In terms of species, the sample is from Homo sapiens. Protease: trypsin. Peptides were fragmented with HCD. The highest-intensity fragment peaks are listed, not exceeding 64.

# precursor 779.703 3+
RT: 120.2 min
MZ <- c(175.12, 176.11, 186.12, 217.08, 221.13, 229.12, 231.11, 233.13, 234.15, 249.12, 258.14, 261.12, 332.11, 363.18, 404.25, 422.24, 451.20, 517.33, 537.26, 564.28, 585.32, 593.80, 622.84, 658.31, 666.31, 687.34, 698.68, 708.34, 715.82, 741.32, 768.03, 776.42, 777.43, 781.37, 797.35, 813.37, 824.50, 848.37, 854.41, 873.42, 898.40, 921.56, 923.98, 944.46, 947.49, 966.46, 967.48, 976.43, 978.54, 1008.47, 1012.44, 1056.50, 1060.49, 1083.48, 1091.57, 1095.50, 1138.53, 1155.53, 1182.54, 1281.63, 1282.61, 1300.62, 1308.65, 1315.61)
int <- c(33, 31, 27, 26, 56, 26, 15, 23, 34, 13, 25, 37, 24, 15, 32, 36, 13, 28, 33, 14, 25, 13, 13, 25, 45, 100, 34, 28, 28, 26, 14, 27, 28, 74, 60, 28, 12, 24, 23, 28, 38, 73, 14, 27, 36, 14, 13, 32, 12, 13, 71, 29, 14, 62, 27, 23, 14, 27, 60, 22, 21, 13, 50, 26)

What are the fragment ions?
422.24 y3, 537.26 y4, 666.31 y5, 797.35 y6, 898.40 y7, 1012.44 y8, 1083.48 y9, 1182.54 y10, 1281.63 y11, 687.34 b6, 1155.53 b10, 258.14 y2-NH3, 1138.53 b10-NH3, 1308.65 b12-NH3, 332.11 int SED

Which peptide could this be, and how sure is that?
{"[Carbamyl]-ASEDLKTHMVVANTMEDFQK": 0.95}

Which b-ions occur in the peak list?
b6 and b10.

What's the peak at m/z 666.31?
The peak at m/z 666.31 is the ion y5, which here means the last 5 residues (EDFQK), charge 1+.